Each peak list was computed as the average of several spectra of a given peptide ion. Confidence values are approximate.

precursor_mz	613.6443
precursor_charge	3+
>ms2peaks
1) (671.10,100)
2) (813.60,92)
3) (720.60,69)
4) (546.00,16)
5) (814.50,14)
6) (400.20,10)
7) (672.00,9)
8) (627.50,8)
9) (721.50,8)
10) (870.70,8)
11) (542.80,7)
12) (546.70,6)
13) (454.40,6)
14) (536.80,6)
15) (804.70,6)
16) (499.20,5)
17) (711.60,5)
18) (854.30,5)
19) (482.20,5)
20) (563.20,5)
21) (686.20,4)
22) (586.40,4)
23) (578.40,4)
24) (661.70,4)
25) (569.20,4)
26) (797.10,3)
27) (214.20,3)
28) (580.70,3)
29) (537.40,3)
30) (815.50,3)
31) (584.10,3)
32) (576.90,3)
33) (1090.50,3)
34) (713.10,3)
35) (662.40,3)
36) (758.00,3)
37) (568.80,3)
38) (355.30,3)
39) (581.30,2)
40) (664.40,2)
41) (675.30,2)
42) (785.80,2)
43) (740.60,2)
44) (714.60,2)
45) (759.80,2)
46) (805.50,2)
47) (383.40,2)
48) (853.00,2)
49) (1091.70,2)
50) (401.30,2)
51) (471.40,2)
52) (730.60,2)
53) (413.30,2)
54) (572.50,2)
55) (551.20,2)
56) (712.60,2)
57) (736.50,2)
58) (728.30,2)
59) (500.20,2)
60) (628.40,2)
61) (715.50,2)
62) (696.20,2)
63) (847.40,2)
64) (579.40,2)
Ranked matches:
1. VNWVSYPGLESHVSHK [0.90]
Modifications: none; Formula: C84H123N23O24; Explained intensity: 67%; Protein's organism: Schizosaccharomyces pombe; Order not fixed by the main ion series: P7-K16
Annotation: 214.20 b2 | 400.20 b3 | 401.30 b3 isotope | 482.20 b4-NH3 | 499.20 b4 | 500.20 b4 isotope | 546.00 y10++ | 569.20 b5-NH3 | 586.40 b5 | 627.50 y11++ | 671.10 y12++ | 720.60 y13++ | 813.60 y14++ | 870.70 y15++ | 1090.50 y10 | 1091.70 y10 isotope

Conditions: Sample: Schizosaccharomyces pombe. Fragmentation | CID. Expect fragment mass errors of up to 0.5 m/z.